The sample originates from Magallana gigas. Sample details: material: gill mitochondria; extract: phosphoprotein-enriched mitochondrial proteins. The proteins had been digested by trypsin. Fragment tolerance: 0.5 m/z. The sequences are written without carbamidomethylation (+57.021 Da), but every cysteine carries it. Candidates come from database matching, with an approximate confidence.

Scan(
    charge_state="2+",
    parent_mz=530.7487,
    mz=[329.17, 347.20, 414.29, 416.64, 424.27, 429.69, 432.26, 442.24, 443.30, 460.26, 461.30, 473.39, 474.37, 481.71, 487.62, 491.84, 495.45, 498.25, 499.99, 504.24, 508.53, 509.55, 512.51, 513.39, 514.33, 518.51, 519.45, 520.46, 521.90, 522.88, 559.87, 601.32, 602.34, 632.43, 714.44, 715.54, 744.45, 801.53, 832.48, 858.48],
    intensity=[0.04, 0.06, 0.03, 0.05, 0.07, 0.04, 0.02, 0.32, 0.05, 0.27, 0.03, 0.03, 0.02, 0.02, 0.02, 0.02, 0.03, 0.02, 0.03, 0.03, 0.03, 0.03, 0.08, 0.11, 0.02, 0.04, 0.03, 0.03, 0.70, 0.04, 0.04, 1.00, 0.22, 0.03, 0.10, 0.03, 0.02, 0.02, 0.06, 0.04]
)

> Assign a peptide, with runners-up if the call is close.
#1 DSGSIPDNQK | almost certain, 99%

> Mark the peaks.
329.17  b4-H2O
347.20  b4
432.26  a5
442.24  b5-H2O
443.30  b5-H2O+i
460.26  b5
461.30  b5+i
504.24  y4
521.90  precursor-H2O²⁺
601.32  y5
602.34  y5+i
714.44  y6
715.54  y6+i
801.53  y7
858.48  y8

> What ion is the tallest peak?
mz=601.32; ion=y5; description=the last 5 residues (PDNQK), charge 1+

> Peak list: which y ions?
y4, y5, y6, y7 and y8.

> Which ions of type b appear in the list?
b4 and b5.